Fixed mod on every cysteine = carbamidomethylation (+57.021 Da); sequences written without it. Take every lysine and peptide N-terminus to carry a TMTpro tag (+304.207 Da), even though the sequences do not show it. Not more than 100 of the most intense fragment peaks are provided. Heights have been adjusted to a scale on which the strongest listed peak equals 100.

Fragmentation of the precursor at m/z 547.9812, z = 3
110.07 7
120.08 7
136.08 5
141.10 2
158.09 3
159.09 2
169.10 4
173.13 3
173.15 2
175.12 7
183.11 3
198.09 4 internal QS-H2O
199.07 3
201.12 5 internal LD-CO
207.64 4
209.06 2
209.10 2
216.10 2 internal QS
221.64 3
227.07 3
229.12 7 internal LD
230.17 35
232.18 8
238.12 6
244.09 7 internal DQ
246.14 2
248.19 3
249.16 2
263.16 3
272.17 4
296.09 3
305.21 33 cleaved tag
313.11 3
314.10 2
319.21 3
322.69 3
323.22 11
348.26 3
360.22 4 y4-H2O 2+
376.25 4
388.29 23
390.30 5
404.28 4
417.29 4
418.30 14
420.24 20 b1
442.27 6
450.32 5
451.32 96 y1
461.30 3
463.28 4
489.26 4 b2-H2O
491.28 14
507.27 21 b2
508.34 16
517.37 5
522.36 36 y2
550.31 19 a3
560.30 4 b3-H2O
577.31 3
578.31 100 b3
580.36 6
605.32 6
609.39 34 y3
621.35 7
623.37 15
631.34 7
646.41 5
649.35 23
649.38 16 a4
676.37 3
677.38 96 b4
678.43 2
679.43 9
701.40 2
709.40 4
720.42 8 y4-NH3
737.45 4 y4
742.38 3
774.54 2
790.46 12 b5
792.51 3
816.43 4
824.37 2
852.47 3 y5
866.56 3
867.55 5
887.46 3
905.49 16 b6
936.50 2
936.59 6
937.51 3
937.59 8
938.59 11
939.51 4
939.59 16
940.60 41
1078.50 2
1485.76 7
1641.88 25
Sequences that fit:
#1 DSAVLDQSAK	0.99
Molecular formula: C58[13C]14H122N14[15N]4O24
Monoisotopic mass: 1640.9230 Da
Precursor error: -0.8 ppm
Backbone bonds with an ion: 9 of 9
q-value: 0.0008
Organism: Mus musculus
Precursor neutral mass: 1640.922 Da

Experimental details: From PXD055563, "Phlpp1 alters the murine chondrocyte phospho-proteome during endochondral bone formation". Sample: Mus musculus. Recorded for this sample: material: chondrocytes; extract: total protein (unenriched); fraction: 10. The proteins had been digested by trypsin. MS/MS acquired on Orbitrap Fusion Lumos.